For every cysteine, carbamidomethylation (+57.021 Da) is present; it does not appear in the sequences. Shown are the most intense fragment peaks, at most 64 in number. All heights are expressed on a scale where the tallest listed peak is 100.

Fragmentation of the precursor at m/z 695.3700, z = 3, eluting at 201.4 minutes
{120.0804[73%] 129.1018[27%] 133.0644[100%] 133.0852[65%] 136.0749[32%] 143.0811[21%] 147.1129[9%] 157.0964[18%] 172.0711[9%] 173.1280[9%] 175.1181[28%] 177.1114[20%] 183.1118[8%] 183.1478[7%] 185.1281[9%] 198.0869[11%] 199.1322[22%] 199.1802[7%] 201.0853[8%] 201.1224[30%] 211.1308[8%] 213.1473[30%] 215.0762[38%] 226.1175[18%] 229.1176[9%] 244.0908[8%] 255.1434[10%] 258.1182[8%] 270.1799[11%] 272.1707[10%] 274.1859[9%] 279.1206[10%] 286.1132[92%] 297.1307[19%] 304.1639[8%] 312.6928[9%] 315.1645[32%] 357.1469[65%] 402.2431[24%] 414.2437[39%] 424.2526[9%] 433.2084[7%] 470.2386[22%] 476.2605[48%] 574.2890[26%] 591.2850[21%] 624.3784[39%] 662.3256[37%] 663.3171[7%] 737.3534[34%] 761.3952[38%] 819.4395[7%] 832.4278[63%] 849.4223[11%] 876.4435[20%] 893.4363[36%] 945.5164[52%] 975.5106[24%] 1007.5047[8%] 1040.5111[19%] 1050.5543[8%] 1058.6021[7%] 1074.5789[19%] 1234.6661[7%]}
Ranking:
#1 (+43.01)-GNAALAELDQLLAVADFGPR (0.90)
Modifications: carbamylation on the N-terminus
Chemical formula: C91H146N26O30
Calculated mass: 2083.0698 Da
Intensity explained: 46%
Backbone bonds with an ion: 13 of 19
Species: Homo sapiens
Identified fragments:
- imm. F, 120.0804
- int AA, 143.0811
- y1, 175.1181
- int AL, 185.1281
- int AE, 201.0853
- int LD-CO, 201.1224
- b2, 215.0762
- int LD, 229.1176
- int DQ, 244.0908
- y2-NH3, 255.1434
- a3, 258.1182
- y2, 272.1707
- b3, 286.1132
- b4, 357.1469
- int VADF, 433.2084
- b5, 470.2386
- y4, 476.2605
- y5, 591.2850
- y6, 662.3256
- y7, 761.3952
- y8, 832.4278
- y9, 945.5164
- y10, 1058.6021

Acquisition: This sample is of Homo sapiens origin. Proteins were digested with trypsin. Fragmentation by HCD.